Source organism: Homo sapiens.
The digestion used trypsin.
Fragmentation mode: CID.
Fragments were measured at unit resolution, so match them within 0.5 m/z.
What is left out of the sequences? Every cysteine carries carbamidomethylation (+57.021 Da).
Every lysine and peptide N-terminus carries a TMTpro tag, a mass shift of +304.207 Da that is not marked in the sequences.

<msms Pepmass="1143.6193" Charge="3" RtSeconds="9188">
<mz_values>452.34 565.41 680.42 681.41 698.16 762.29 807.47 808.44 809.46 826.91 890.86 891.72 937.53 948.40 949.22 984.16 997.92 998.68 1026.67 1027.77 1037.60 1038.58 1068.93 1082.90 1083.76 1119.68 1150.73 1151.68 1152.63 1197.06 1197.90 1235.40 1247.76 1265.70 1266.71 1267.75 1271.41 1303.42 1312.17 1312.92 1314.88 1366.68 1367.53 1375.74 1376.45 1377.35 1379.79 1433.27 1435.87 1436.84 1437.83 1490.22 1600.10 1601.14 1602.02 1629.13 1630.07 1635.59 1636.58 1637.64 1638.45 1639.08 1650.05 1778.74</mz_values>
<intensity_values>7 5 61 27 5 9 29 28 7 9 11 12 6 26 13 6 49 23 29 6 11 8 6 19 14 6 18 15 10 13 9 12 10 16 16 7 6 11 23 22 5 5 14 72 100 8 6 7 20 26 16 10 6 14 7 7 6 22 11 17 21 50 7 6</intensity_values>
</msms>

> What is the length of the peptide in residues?
24 residues.

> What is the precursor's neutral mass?
3427.836 Da, obtained as 3 × (m/z − 1.00728).

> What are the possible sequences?
FIDPLAKEEENVGIDITEPLYMQR
Certainty: 0.99
Not ruled out: none

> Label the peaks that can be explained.
452.34 b1; 565.41 b2; 680.42 b3; 681.41 b3 iso1; 762.29 b8^2; 807.47 y6; 948.40 b11^2; 997.92 b12^2; 1037.60 y8; 1038.58 y8 iso1; 1082.90 b14^2; 1150.73 y9; 1151.68 y9 iso1; 1197.06 b16^2; 1265.70 y10; 1312.17 b18^2; 1435.87 y12